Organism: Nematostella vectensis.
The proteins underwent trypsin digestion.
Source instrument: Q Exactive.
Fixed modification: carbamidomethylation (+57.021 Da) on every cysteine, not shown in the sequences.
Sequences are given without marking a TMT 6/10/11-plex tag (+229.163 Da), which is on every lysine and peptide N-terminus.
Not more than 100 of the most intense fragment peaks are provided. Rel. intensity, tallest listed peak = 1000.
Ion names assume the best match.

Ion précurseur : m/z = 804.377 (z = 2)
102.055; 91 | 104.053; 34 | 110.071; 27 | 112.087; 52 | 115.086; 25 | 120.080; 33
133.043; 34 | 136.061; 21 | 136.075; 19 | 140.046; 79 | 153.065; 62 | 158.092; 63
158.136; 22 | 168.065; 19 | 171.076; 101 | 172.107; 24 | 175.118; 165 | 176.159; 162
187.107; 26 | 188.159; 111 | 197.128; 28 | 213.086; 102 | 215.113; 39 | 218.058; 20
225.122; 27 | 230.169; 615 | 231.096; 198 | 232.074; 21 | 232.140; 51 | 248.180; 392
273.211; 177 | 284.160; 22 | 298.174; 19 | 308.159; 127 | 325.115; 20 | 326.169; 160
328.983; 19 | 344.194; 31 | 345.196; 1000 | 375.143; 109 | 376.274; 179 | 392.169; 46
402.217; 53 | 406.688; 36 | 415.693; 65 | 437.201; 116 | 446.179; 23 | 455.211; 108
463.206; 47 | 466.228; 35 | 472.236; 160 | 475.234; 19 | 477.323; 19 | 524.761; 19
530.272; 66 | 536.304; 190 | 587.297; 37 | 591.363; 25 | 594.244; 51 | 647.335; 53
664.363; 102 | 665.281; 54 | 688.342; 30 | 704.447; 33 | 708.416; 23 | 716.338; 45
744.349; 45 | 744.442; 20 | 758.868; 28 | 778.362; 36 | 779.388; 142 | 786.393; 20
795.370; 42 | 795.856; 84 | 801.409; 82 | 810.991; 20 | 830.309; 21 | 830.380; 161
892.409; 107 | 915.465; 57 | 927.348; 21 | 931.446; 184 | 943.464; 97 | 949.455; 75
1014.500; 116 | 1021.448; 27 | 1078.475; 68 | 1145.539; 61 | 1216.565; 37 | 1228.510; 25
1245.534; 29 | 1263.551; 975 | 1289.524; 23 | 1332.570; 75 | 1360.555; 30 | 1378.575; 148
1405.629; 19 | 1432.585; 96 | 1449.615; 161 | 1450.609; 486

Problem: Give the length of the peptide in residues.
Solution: Residues: 13.

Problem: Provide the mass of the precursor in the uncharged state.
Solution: Mass (neutral) 1606.739 Da, computed as (m/z − 1.00728) × 2.

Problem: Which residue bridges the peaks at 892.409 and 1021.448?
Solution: Observed difference: 129.039. Matching residue: glutamate (E). Residue mass: 129.043.

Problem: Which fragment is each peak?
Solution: {"345.196": "b1", "1263.551": "y12", "230.169": "cleaved tag", "175.118": "y1", "830.380": "b6", "1014.500": "b8", "375.143": "y3-NH3", "892.409": "y8", "943.464": "b7", "102.055": "immonium E", "795.856": "precursor-NH3 2+", "1078.475": "y10", "530.272": "b3", "158.092": "y1-NH3", "1145.539": "b9", "915.465": "a7", "665.281": "y6", "402.217": "b2", "112.087": "immonium R-NH3", "594.244": "y5", "232.140": "y2", "463.206": "y4", "392.169": "y3", "716.338": "b5", "795.370": "precursor-H2O 2+", "215.113": "y2-NH3", "587.297": "b4", "778.362": "y7", "133.043": "immonium C(cam)", "104.053": "immonium M", "688.342": "a5", "1245.534": "y12-H2O", "1021.448": "y9", "446.179": "y4-NH3"}

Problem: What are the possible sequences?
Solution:
- N[Deamidated]GQGENLAMACGR, 99%

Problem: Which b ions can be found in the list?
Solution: b1, b2, b3, b4, b5, b6, b7, b8 and b9.